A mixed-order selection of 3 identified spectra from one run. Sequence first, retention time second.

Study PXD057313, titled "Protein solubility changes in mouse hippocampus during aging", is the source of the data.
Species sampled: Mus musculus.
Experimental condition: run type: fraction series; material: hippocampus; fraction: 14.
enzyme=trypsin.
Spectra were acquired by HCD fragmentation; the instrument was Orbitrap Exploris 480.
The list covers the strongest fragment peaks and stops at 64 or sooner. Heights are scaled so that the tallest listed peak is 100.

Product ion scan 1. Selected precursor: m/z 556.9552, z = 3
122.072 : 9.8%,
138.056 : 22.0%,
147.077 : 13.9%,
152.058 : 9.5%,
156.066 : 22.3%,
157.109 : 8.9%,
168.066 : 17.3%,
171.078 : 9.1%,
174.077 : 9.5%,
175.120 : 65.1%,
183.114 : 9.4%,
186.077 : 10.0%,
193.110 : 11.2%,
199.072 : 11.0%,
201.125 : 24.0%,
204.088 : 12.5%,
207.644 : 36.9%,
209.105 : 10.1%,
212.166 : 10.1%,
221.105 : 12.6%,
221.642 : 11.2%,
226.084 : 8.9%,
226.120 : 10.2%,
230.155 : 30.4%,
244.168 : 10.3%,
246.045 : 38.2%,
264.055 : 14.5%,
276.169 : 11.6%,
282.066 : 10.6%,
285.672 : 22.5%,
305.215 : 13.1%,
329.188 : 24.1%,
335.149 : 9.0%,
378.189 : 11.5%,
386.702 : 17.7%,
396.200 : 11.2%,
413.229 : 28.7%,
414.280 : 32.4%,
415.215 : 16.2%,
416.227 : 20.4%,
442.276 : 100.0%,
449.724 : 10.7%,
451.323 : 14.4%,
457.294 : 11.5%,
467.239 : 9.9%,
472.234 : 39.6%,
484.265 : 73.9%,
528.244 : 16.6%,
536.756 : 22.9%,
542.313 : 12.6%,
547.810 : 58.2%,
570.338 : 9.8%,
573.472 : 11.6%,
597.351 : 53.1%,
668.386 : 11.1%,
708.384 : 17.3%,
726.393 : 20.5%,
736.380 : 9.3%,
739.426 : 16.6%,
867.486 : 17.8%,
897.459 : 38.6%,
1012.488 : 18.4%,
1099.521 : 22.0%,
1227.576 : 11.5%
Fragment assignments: 175.12 (y1+ +R); 276.17 (y2+ +T); 413.23 (y3+ +H); 484.27 (y4+ +A); 597.35 (y5+ +I); 726.39 (y6+ +E); 897.46 (y8+ +GN); 1012.49 (y9+ +D); 1099.52 (y10+ +S); 1227.58 (y11+ +Q); 442.28 (b1+ +[TMTpro]-H); 221.64 (b1++); 570.34 (b2+ +Q); 285.67 (b2++); 329.19 (b3++ +S); 386.70 (b4++ +D); 415.22 (b5++ +G); 472.23 (b6++ +N); 536.76 (b7++ +E); 157.11 (y1-H2O+); 396.20 (y3-NH3+); 467.24 (y4-NH3+); 708.38 (y6-H2O+); 378.19 (b4-NH3++); 528.24 (b7-NH3++); 414.28 (a1+); 209.11 (AH internal); 305.22 (tag ion)
Putative peptide: [TMTpro]-HQSDGNEIAHTR
Probability correct: 99%
RT: 11.0 min

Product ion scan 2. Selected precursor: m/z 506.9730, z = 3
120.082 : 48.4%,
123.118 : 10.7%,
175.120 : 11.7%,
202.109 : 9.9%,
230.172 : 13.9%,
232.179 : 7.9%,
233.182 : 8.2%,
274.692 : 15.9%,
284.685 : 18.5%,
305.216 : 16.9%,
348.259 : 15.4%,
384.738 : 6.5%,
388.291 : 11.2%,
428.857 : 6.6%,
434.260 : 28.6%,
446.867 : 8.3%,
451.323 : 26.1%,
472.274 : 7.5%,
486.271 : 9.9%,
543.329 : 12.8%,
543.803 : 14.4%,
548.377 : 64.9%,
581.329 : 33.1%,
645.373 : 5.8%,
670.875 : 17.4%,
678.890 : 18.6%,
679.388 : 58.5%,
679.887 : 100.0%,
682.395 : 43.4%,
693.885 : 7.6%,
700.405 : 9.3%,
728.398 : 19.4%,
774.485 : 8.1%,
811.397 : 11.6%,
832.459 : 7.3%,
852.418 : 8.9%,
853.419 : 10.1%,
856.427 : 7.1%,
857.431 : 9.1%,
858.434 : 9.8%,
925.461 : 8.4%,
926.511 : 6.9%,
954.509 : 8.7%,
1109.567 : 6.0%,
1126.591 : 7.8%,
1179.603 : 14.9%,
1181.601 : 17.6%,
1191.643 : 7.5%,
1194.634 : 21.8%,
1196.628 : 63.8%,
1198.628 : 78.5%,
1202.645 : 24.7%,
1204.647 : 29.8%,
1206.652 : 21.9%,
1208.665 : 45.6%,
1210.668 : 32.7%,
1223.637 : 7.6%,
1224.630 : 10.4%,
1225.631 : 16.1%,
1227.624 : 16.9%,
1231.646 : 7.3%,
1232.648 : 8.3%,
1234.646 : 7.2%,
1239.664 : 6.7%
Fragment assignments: 451.32 (y1+ +K[TMTpro]); 548.38 (y2+ +P); 274.69 (y2++); 543.33 (y6++); 434.26 (b1+ +[TMTpro]-E); 581.33 (b2+ +F); 728.40 (b3+ +F); 486.27 (b5++ +SR); 774.49 (y4-NH3+); 954.51 (b5-NH3+); 700.41 (a3+); 120.08 (F immonium); 305.22 (tag ion)
Putative peptide: [TMTpro]-EFFSRPK[TMTpro]
Probability correct: 95%
RT: 80.2 min

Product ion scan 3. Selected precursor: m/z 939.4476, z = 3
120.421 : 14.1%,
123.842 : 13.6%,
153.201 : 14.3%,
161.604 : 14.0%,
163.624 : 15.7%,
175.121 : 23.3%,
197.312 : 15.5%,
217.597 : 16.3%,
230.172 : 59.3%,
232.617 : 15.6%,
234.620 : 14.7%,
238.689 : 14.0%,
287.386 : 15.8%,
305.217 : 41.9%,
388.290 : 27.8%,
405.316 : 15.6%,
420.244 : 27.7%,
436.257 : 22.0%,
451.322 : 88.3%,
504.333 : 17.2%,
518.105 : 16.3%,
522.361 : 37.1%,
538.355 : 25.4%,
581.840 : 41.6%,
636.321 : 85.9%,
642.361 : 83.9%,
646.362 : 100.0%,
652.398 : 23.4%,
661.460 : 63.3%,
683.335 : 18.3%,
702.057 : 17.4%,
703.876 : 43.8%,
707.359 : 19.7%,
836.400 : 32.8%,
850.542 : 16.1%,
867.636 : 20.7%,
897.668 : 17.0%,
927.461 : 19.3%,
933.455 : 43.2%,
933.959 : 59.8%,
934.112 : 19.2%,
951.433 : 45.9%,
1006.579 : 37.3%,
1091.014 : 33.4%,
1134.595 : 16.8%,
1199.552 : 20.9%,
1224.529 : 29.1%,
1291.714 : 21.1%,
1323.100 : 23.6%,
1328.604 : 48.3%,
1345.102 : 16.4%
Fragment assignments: 451.32 (y1+ +K[TMTpro]); 538.36 (y2+ +S); 652.40 (y3+ +N); 1006.58 (y6+ +PAW); 581.84 (y7++ +R); 1291.71 (y8+ +E); 646.36 (y8++); 703.88 (y9++ +D); 933.46 (y14++); 1091.01 (y17++ +AED); 420.24 (b1+ +[TMTpro]-D); 636.32 (b3+ +TD); 707.36 (b4+ +A); 836.40 (b5+ +E); 951.43 (b6+ +D); 1224.53 (b9+ +GSE); 305.22 (tag ion); 933.96 (y14++ isotope)
Putative peptide: [TMTpro]-DTDAEDGSEADDERPAWNSK[TMTpro]
Probability correct: 99%
RT: 83.6 min